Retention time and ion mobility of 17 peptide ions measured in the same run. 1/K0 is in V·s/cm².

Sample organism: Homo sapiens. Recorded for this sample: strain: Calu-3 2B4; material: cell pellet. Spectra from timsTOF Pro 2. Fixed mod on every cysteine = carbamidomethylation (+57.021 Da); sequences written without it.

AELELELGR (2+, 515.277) RT 35.0 min; 1/K0 = 0.858
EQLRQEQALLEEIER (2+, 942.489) RT 39.4 min; 1/K0 = 1.138
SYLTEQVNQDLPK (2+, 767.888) RT 35.4 min; 1/K0 = 1.025
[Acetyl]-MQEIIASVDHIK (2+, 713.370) RT 50.8 min; 1/K0 = 1.028
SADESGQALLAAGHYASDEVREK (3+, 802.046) RT 33.0 min; 1/K0 = 1.022
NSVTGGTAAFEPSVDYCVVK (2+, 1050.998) RT 39.5 min; 1/K0 = 1.171
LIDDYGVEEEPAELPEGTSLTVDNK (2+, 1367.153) RT 43.4 min; 1/K0 = 1.342
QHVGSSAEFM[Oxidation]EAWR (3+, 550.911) RT 25.8 min; 1/K0 = 0.783
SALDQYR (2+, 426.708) RT 17.1 min; 1/K0 = 0.766
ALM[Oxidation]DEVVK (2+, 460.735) RT 19.0 min; 1/K0 = 0.800
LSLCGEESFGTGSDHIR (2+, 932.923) RT 32.1 min; 1/K0 = 1.131
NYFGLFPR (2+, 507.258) RT 41.9 min; 1/K0 = 0.848
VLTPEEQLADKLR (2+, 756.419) RT 34.8 min; 1/K0 = 1.076
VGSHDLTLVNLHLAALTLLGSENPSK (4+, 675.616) RT 50.4 min; 1/K0 = 0.855
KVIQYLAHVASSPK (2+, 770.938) RT 24.9 min; 1/K0 = 1.100
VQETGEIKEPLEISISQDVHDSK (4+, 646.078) RT 35.5 min; 1/K0 = 0.961
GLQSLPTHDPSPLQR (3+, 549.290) RT 28.0 min; 1/K0 = 0.780